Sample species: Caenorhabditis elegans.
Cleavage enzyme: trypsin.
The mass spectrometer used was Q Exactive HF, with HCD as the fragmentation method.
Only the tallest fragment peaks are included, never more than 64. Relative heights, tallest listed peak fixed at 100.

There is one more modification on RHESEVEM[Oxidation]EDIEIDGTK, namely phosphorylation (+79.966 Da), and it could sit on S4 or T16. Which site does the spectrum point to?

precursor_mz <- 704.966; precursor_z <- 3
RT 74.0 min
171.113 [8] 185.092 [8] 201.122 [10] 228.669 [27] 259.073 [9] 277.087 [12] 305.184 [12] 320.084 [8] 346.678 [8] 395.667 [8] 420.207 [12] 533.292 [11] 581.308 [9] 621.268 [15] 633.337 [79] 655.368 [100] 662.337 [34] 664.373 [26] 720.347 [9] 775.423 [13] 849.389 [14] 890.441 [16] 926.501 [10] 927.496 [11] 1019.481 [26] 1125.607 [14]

Agreement with y6 at 662.337, y8 at 890.441 and y9 at 1019.481 is found for S4 but not for T16. So it is S4: RHES[Phospho]EVEM[Oxidation]EDIEIDGTK.

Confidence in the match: very strong
Peak labels: 305.184 = y3, 420.207 = y4, 533.292 = y5, 621.268 = b5-H3PO4, 662.337 = y6, 720.347 = b6-H3PO4, 775.423 = y7, 849.389 = b7-H3PO4, 890.441 = y8, 1019.481 = y9